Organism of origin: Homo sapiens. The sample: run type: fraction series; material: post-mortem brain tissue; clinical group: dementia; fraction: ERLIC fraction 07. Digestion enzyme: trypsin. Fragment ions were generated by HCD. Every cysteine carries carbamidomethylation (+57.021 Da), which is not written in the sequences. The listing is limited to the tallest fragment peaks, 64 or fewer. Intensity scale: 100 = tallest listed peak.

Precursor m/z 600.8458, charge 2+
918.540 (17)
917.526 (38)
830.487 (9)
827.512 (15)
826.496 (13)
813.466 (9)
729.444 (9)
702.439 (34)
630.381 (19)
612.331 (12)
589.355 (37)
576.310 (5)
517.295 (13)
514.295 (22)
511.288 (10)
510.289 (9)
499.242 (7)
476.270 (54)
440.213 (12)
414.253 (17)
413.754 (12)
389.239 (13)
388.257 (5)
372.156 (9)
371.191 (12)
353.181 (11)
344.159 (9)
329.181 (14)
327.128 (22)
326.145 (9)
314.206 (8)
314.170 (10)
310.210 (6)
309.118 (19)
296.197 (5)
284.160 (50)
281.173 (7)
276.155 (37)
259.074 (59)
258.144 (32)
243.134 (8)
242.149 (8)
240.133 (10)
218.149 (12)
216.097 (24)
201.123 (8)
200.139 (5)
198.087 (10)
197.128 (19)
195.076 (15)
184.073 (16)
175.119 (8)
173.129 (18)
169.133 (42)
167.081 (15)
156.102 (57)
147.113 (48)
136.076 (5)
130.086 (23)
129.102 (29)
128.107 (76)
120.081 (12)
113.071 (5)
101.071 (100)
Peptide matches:
#1 [+42.0106]-LQSQLLSLEK (about even, 50%)
#2 [+42.0106]-LQSQLLSIEK (about even, 50%)
Leucine and isoleucine cannot be told apart here.
Neutral mass: 1199.677 Da
Peaks accounted for for the first candidate: 147.11 y1; 276.16 y2; 389.24 y3; 476.27 y4; 589.36 y5; 702.44 y6; 917.53 y8; 156.10 b1; 284.16 b2; 371.19 b3; 612.33 b5; 129.10 y1-H2O; 130.09 y1-NH3; 258.14 y2-H2O; 813.47 y7-NH3; 514.30 y9-H2O^2+; 353.18 b3-H2O; 128.11 a1; 173.13 internal-LS-CO; 198.09 internal-QS-H2O; 201.12 internal-LS; 216.10 internal-QS; 242.15 internal-QL; 243.13 internal-LE; 296.20 internal-LLS-H2O; 314.21 internal-LLS; 329.18 internal-SQL; 101.07 imm Q